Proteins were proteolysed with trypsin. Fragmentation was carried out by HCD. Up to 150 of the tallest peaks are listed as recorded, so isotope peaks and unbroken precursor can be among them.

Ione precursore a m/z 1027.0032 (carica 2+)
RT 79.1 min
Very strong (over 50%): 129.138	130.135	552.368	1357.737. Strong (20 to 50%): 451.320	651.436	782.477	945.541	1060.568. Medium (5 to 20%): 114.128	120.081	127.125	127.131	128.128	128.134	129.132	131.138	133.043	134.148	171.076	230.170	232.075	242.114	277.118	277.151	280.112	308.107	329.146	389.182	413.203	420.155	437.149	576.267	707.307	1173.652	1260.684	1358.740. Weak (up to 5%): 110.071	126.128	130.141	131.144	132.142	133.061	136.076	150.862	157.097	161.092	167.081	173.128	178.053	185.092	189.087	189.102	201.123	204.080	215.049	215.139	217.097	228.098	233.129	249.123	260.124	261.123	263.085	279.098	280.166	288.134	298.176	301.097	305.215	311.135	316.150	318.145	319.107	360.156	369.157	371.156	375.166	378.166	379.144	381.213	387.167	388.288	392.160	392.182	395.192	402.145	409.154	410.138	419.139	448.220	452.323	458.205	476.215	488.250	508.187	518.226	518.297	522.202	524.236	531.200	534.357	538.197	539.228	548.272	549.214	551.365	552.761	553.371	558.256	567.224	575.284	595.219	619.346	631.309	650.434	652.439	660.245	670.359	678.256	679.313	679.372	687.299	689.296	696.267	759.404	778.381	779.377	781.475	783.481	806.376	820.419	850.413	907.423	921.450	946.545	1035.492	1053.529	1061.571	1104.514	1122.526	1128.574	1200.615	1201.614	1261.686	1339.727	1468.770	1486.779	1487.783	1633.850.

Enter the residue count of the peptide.
15 amino acid residues.

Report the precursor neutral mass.
Neutral mass = 2 × (m/z − 1.00728) = 2051.992 Da.

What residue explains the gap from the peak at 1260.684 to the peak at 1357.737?
Taking the difference yields 97.053, in agreement with proline (P), residue mass 97.053.

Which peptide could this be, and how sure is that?
TSAC(cam)FEPSLDYMVTK(tmtpro) (prob. 99%)

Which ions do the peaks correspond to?
- 451.320: y1+
- 552.368: y2+
- 651.436: y3+
- 782.477: y4+
- 945.541: y5+
- 1060.568: y6+
- 1173.652: y7+
- 1260.684: y8+
- 1357.737: y9+
- 679.372: y9++
- 1486.779: y10+
- 1633.850: y11+
- 189.087: b2+
- 260.124: b3+
- 420.155: b4+
- 567.224: b5+
- 696.267: b6+
- 534.357: y2-H2O+
- 1339.727: y9-H2O+
- 1468.770: y10-H2O+
- 171.076: b2-H2O+
- 242.114: b3-H2O+
- 402.145: b4-H2O+
- 549.214: b5-H2O+
- 678.256: b6-H2O+
- 161.092: a2+
- 392.160: a4+
- 539.228: a5+
- 157.097: int(PS-CO)
- 167.081: int(PS-H2O)
- 173.128: int(SL-CO)
- 185.092: int(PS)
- 201.123: int(SL)
- 204.080: int(AC(cam)-CO)
- 232.075: int(AC(cam))
- 249.123: int(FE-CO)
- 277.118: int(FE)
- 279.098: int(DY)
- 280.112: int(C(cam)F-CO)
- 280.166: int(PSL-H2O)
- 298.176: int(PSL)
- 301.097: int(SAC(cam)-H2O)
- 308.107: int(C(cam)F)
- 316.150: int(SLD)
- 319.107: int(SAC(cam))
- 379.144: int(AC(cam)F)
- 392.182: int(LDY)
- 410.138: int(DYM)
- 413.203: int(PSLD)
- 419.139: int(C(cam)FE-H2O)
- 437.149: int(C(cam)FE)
- 508.187: int(AC(cam)FE)
- 576.267: int(PSLDY)
- 707.307: int(PSLDYM)
- 120.081: imm. F
- 133.043: imm. C(cam)
- 136.076: imm. Y
- 305.215: intact tag
- 126.128: tag reporter
- 127.125: tag reporter
- 127.131: tag reporter
- 128.128: tag reporter
- 128.134: tag reporter
- 129.132: tag reporter
- 129.138: tag reporter
- 130.135: tag reporter
- 130.141: tag reporter
- 131.138: tag reporter
- 131.144: tag reporter
- 132.142: tag reporter
- 134.148: tag reporter
- 452.323: y1+ iso1
- 553.371: y2+ iso1
- 652.439: y3+ iso1
- 783.481: y4+ iso1
- 946.545: y5+ iso1
- 1061.571: y6+ iso1
- 1261.686: y8+ iso1
- 1358.740: y9+ iso1
- 1487.783: y10+ iso1

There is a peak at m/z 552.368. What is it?
At m/z 552.368 the ion is y2+, which denotes the last 2 residues (TK), charge 1+.

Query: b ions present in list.
b2, b3, b4, b5 and b6.

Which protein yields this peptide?
Carbamoyl-phosphate synthase [ammonia], mitochondrial (Cps1, Q8C196, Mus musculus), residues 758 to 772.

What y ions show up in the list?
y1, y2, y3, y4, y5, y6, y7, y8, y9, y10 and y11.